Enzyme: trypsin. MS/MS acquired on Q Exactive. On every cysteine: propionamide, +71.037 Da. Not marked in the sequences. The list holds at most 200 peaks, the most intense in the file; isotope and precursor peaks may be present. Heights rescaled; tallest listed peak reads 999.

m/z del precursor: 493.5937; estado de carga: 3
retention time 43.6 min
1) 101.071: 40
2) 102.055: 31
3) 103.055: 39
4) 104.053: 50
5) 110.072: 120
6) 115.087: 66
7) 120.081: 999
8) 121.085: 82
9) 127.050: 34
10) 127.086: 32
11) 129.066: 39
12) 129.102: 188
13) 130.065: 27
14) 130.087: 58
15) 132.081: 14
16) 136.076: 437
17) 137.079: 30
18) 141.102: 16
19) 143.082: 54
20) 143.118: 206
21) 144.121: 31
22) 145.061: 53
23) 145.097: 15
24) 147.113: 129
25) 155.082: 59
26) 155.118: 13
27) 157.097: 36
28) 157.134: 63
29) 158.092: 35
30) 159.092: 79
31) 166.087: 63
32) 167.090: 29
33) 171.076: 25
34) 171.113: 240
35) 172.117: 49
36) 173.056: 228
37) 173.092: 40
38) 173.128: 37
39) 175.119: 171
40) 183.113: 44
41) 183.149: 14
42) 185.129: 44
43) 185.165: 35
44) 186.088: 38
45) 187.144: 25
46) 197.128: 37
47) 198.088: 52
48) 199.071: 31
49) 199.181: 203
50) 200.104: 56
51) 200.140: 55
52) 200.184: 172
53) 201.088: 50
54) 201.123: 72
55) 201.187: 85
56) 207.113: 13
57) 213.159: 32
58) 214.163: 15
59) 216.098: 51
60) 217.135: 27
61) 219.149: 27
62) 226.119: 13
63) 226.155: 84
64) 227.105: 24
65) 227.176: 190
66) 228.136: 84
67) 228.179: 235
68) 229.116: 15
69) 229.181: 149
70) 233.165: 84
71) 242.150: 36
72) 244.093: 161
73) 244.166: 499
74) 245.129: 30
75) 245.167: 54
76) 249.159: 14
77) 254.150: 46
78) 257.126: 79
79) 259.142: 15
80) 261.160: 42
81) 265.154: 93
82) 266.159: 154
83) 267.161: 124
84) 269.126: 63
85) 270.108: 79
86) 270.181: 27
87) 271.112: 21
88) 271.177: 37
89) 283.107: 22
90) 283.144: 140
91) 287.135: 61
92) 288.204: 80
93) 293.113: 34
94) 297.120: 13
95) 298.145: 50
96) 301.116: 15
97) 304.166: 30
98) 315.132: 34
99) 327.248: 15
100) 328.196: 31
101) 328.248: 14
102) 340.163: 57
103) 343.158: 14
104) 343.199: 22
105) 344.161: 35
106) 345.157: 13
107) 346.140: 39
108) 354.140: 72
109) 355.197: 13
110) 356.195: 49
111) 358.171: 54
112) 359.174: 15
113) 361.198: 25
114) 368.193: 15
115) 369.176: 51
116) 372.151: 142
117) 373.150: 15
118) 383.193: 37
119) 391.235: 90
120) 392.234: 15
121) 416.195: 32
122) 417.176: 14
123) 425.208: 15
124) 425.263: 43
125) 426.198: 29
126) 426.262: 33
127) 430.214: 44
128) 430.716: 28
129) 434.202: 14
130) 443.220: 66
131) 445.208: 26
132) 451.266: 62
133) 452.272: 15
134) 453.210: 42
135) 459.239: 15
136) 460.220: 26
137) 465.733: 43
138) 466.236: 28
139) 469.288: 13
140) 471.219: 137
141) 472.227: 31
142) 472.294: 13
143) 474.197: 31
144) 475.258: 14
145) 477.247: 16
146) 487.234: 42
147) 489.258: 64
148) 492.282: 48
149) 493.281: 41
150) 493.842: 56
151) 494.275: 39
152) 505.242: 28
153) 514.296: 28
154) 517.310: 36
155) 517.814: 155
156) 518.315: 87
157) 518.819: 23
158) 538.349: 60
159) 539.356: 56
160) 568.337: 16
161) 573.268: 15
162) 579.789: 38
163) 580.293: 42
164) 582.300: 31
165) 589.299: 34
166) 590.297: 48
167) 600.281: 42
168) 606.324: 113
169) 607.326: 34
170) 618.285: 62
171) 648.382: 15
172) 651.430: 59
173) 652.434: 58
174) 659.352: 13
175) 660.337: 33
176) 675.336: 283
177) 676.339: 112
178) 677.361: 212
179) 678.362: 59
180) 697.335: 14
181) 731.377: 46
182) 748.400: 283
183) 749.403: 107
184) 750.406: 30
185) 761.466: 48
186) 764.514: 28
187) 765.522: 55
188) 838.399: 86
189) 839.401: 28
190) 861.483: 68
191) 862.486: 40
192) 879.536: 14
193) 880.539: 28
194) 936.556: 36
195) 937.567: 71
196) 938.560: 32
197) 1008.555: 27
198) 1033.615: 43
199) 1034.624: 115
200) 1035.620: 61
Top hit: DGAAGVFLAANTFPK
ID confidence: high
Calculated mass: 1477.7565 Da; Mass error: +1.9 ppm; Share of listed intensity explained: 37%; Precursor neutral mass: 1477.759 Da
Interpreted peaks:
120.081  imm F
121.085  imm F M+1
129.102  y1-H2O
130.087  y1-NH3
145.061  a2
147.113  y1
173.056  b2
200.104  int. GAA
216.098  a3
226.155  y2-H2O
228.136  int. AGV
244.093  b3
244.166  y2
245.167  y2 M+1
257.126  int. AAN
287.135  a4
297.120  b4-H2O
304.166  int. GVF
315.132  b4
354.140  b5-H2O
358.171  int. AANT
359.174  int. AANT M+1
372.151  b5
391.235  y3
392.234  y3 M+1
434.202  int. ANTF
453.210  b6-H2O
460.220  int. NTFP
471.219  b6
472.227  b6 M+1
475.258  y4-NH3
589.299  y5-NH3
590.297  a7
600.281  b7-H2O
606.324  y5
607.326  y5 M+1
618.285  b7
659.352  y6-H2O
660.337  y6-NH3
677.361  y6
678.362  y6 M+1
731.377  b8
748.400  y7
749.403  y7 M+1
750.406  y7 M+2
861.483  y8
862.486  y8 M+1
1008.555  y9
Likely interfering peptide: VAVATPGDILLHIR [z=3] - b2 171.113, y1 175.119, b3 270.181, y2 288.204, y3 425.263, y4 538.349, y5 651.430, y6 764.514, y7 879.536, y9 1033.615